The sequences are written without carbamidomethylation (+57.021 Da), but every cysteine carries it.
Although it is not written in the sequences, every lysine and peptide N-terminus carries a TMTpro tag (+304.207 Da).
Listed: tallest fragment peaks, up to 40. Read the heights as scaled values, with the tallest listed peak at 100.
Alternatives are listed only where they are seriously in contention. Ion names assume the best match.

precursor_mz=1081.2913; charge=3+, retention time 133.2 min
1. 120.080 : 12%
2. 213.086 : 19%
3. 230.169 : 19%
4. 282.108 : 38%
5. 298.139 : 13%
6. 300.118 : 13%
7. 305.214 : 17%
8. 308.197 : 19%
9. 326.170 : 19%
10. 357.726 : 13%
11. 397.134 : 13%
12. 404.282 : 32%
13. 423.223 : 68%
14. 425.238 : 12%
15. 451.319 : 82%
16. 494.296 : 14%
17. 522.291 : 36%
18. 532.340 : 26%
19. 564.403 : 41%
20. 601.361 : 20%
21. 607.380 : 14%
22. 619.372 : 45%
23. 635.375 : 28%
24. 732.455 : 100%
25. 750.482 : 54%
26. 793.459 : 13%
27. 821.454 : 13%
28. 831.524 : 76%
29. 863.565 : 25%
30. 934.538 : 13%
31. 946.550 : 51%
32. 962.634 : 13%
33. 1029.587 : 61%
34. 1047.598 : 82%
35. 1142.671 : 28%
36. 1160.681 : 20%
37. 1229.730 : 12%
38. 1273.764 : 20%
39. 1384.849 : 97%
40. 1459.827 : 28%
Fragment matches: 213.086 [int(DP)], 282.108 [int(PDS-18)], 300.118 [int(PDS)], 305.214 [cleaved tag], 308.197 [int(PPI)], 326.170 [int(PID)], 404.282 [b1], 423.223 [int(PPID)], 425.238 [int(PIDV)], 451.319 [y1], 522.291 [int(PPIDV)], 532.340 [b2], 564.403 [y2], 601.361 [b3-18], 619.372 [b3], 635.375 [int(PPIDVL)], 732.455 [b4], 750.482 [y3], 831.524 [b5], 863.565 [y4], 946.550 [b6], 962.634 [y5], 1029.587 [b7-18], 1047.598 [b7], 1142.671 [b8-18], 1160.681 [b8], 1273.764 [b9], 1384.849 [y9], 1459.827 [b11]
Proposed peptide: VQSLVDTILADPDSVPPIDVLWIK (firm, 99%)
Calculated mass: 3240.8507 Da
Error: +0.4 ppm
Share of listed intensity explained: 89%
Bond coverage: 16 of 23
Protein: Sulfiredoxin-1 (Srxn1, Q9D975)
Protein positions: 61-84
Measured neutral mass: 3240.852 Da

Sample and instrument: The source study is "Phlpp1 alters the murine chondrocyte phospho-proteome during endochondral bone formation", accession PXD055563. Sample species: Mus musculus. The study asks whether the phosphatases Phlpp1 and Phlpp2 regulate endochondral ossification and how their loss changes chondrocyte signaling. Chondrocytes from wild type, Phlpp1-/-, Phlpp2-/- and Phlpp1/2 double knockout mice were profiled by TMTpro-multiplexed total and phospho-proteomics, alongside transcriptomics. The enzyme used for digestion was trypsin. Mass spectrometer used: Orbitrap Fusion Lumos.